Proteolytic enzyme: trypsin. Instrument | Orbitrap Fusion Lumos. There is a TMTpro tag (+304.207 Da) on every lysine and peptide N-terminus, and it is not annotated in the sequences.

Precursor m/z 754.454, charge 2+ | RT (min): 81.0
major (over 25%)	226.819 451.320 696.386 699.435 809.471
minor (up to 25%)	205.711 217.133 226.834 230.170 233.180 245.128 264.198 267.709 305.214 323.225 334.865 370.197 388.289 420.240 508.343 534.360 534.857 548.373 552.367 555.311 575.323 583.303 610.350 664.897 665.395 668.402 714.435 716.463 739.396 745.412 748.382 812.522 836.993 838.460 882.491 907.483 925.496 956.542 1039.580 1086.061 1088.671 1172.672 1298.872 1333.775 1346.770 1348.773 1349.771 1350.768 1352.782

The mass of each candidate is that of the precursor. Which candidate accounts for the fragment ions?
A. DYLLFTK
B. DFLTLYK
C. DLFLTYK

Option: A; peptide: DYLLFTK. Series b and y, matched ions: 10 for A, 3 for B and 3 for C.

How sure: near certain
Assignments: 451.320 -> y1; 696.386 -> b3; 809.471 -> b4; 699.435 -> y3; 583.303 -> b2; 420.240 -> b1; 552.367 -> y2; 956.542 -> b5; 812.522 -> y4; 534.360 -> y2-H2O; 305.214 -> cleaved tag; 1088.671 -> y6; 1039.580 -> b6-H2O; 555.311 -> a2